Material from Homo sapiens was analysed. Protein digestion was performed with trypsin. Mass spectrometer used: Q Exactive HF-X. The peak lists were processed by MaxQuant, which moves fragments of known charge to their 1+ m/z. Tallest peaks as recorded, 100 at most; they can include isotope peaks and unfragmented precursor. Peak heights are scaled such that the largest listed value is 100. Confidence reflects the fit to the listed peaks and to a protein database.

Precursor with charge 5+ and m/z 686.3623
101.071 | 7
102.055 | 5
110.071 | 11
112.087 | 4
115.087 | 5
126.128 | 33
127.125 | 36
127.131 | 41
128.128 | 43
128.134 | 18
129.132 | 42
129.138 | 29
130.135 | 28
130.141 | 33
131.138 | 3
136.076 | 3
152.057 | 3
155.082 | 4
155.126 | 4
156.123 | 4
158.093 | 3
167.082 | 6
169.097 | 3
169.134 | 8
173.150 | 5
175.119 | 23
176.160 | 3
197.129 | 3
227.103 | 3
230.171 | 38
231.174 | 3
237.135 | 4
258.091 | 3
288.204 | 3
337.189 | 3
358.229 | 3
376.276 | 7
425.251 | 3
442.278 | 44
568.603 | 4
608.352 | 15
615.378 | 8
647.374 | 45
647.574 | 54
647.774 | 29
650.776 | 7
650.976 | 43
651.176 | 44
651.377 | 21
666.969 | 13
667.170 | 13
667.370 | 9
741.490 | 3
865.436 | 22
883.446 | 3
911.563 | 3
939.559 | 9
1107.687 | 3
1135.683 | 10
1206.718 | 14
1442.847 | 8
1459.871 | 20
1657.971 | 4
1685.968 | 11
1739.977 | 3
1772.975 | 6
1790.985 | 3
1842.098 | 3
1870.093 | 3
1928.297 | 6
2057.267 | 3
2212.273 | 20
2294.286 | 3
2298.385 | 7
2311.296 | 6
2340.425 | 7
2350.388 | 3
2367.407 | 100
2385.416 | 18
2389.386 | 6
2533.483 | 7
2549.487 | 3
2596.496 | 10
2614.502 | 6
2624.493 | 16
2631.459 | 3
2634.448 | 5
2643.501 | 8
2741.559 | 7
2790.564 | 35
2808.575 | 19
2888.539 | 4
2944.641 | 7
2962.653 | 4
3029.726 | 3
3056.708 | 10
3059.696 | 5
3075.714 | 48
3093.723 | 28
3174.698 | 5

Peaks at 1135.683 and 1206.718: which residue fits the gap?
The gap comes to 71.035. The residue that fits is alanine (A), residue mass 71.037.

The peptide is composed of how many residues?
Its length is 26 residues.

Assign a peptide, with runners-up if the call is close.
[TMT6plex]-QTRPVQPVAPRPEALAK[TMT6plex]S[Phospho]PC[Carbamidomethyl]PS[Phospho]PGIR - 0.99

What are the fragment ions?
Imm-Q 101.071, Imm-E 102.055, Imm-R-NH3 112.087, tag reporter 126.128, tag reporter 127.125, tag reporter 127.131, tag reporter 128.128, tag reporter 128.134, tag reporter 129.132, tag reporter 129.138, tag reporter 130.135, tag reporter 130.141, tag reporter 131.138, y1-NH3 158.093, y1 175.119, whole tag 230.171, whole tag iso1 231.174, y2 288.204, b1 358.229, y4-NH3 425.251, y4 442.278, y6-H3PO4 608.352, b3 615.378, y8-H3PO4 865.436, a6 911.563, b6 939.559, a8 1107.687, b8 1135.683, b9 1206.718, b11-NH3 1442.847, b11 1459.871, a13 1657.971, b13 1685.968, b14-NH3 1739.977, a15 1842.098, b15 1870.093, b17 2298.385, b18-H3PO4 2367.407, b20-H3PO4 2624.493, b22-H3PO4 2888.539

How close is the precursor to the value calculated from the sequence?
Computed m/z 686.3626, giving -0.4 ppm error.

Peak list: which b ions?
b1, b3, b6, b8, b9, b11, b13, b15 and b17.

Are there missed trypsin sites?
The count is 1, after K17.

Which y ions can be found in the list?
y1, y2 and y4.